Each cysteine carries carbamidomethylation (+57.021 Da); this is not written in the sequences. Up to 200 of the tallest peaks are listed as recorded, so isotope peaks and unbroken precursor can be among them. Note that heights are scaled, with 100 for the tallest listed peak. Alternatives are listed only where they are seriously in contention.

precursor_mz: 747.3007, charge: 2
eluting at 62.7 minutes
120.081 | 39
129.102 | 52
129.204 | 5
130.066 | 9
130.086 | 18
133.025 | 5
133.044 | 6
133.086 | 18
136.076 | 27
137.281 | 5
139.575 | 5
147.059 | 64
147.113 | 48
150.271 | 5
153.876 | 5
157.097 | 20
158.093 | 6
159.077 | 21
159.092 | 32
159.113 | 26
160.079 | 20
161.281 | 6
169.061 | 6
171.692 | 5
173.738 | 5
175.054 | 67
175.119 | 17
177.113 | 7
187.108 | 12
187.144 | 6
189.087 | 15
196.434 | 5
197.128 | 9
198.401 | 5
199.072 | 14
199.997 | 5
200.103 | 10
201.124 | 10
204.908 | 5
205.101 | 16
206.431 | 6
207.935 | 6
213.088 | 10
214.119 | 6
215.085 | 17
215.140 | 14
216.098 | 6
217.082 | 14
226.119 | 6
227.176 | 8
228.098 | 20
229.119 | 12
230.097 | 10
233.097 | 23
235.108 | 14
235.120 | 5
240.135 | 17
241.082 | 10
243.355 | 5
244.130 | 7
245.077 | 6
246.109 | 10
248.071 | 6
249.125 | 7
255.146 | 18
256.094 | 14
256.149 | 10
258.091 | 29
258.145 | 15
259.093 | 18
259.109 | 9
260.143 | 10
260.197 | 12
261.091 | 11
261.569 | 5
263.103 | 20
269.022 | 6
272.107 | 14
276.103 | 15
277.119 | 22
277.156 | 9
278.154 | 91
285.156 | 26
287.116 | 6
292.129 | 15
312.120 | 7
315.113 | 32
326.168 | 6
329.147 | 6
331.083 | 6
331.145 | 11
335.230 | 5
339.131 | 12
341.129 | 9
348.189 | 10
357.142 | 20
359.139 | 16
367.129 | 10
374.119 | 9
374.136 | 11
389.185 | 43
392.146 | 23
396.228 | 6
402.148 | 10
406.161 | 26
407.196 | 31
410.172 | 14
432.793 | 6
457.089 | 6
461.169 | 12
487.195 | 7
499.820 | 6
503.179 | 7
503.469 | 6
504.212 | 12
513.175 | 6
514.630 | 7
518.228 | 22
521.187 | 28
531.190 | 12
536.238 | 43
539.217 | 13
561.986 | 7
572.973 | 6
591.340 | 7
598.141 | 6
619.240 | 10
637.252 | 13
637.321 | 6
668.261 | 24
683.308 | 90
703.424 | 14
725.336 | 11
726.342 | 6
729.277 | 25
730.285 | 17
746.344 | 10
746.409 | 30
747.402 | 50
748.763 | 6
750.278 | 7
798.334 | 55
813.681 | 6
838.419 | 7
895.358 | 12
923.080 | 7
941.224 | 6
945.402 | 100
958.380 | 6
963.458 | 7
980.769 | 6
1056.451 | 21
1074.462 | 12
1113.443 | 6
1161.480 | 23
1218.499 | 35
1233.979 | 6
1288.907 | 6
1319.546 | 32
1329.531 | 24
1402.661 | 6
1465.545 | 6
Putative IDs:
  [Carbamyl]-MTGSEFDFEEMK (99%)
PTMs: carbamylation on the N-terminus
Molecular formula: C63H92N14O24S2
Monoisotopic mass: 1492.5850 Da
Precursor error: +1.2 ppm
Source protein: Rab GDP dissociation inhibitor beta (GDI2, P50395)
Taxon: Homo sapiens
Stretches of unproven order: S4-E5
Peak assignments:
ion	m/z
y7	945.40
y2	278.15
y5	683.31
b1	175.05
a1	147.06
y6	798.33
y1-18	129.10
y1	147.11
y4	536.24
y3-18	389.19
immonium F	120.08
y10	1218.50
y11	1319.55
b3-18	315.11
y3	407.20
b2-18	258.09
internal DFEE	521.19
internal FEE	406.16
y9	1161.48
internal EM-28	233.10
internal EFD	392.15
y4-18	518.23
internal EF	277.12
internal TG	159.08
internal FD	263.10
internal TGS-18	228.10
internal EE	259.09
y1-17	130.09
internal SE-28	189.09
b2	276.10
internal SE-18	199.07
internal SE	217.08
internal FDF	410.17
internal FD-28	235.11
internal EFDF	539.22
b5-18	531.19
internal EM	261.09
internal EFD-18	374.14
y2-18	260.14
internal TGS	246.11
internal EE-18	241.08
b4-18	402.15
internal EF-18	259.11
internal EF-28	249.13

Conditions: Species sampled: Homo sapiens. Experimental condition: clinical group: histologically normal; time: adult; material: monocytes; extract: basic reversed-phase peptide fractionation; method: basic reversed-phase fractionation, LTQ Orbitrap Elite; fraction: 22. Cleavage enzyme: trypsin. Fragmentation: HCD.